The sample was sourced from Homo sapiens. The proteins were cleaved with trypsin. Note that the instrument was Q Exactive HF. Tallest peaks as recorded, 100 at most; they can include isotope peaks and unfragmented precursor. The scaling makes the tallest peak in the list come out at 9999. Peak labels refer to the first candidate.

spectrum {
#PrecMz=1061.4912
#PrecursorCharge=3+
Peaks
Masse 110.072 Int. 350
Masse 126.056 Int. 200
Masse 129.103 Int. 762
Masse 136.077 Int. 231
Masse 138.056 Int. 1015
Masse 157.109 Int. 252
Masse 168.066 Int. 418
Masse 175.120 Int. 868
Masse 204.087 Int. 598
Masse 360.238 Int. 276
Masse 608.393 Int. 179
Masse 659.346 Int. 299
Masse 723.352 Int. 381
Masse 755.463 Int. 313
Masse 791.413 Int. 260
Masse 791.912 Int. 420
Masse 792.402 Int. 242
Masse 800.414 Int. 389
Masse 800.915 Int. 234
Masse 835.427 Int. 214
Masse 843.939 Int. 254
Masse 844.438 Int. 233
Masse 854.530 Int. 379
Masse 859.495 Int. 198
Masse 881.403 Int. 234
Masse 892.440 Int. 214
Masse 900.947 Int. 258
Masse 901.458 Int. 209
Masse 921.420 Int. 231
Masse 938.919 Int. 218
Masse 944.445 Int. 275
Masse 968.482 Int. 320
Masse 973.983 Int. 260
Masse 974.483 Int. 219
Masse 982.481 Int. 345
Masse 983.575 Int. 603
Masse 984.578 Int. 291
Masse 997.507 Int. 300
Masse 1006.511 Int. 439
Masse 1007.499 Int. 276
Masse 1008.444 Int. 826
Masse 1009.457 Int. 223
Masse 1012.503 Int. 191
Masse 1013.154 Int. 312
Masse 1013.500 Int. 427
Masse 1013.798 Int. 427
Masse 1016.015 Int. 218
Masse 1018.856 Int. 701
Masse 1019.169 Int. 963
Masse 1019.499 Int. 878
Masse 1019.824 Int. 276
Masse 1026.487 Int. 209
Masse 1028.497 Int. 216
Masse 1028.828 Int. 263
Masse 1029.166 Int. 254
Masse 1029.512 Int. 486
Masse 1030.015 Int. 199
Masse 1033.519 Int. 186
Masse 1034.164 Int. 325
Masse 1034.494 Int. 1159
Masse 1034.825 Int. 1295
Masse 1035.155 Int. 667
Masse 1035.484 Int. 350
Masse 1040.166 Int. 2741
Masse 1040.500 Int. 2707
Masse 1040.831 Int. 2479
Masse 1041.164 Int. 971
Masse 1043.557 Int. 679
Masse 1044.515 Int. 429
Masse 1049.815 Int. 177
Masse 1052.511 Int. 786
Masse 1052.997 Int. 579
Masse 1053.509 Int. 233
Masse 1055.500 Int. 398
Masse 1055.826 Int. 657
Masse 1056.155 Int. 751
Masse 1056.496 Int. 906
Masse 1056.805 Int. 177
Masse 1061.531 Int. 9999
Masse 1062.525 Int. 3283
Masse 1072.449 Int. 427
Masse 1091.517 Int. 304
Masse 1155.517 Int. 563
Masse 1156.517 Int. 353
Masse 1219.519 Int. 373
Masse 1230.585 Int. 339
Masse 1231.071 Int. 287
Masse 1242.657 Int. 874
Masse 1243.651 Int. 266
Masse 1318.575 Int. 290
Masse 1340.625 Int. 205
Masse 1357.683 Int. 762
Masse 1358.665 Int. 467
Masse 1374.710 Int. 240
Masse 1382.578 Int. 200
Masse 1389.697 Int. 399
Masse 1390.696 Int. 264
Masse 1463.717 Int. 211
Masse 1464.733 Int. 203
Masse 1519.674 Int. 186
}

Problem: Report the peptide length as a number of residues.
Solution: 27 residues.

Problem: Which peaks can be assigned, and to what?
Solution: y1 175.120 | y3 360.238 | y6 723.352 | y9 1072.449 | y10 1219.519 | y11 1382.578 | y26+++ 1009.457 | b5 608.393 | b6 755.463 | b7 854.530 | b8 983.575 | b11 1242.657 | b12 1357.683 | b14++ 800.414 | b15++ 843.939 | b16++ 900.947 | b17++ 982.481 | b21++ 1230.585 | y1-H2O 157.109 | y8-CH4SO 921.420 | y9-CH4SO 1008.444 | y10-CH4SO 1155.517 | y11-CH4SO 1318.575 | b14-H2O++ 791.413 | b14-NH3++ 791.912 | b15-NH3++ 835.427 | b16-NH3++ 892.440 | b17-NH3++ 973.983 | p-CH4SO+++ 1040.166 | p-H2O+++ 1055.500 | immonium Y 136.077 | b14++ isotope 800.915 | b15++ isotope 844.438 | b17-NH3++ isotope 974.483 | b8 isotope 984.578 | p-CH4SO+++ isotope 1040.500 | p-CH4SO+++ 2nd isotope 1040.831 | p-CH4SO+++ 3rd isotope 1041.164 | p-H2O+++ isotope 1055.826 | p-H2O+++ 2nd isotope 1056.155 | p-H2O+++ 3rd isotope 1056.496 | y10-CH4SO isotope 1156.517 | b11 isotope 1243.651

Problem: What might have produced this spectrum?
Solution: {"RPIIQFVESGDDKNSNYFSM(+15.99)DSM(+15.99)EGKR": "99%"}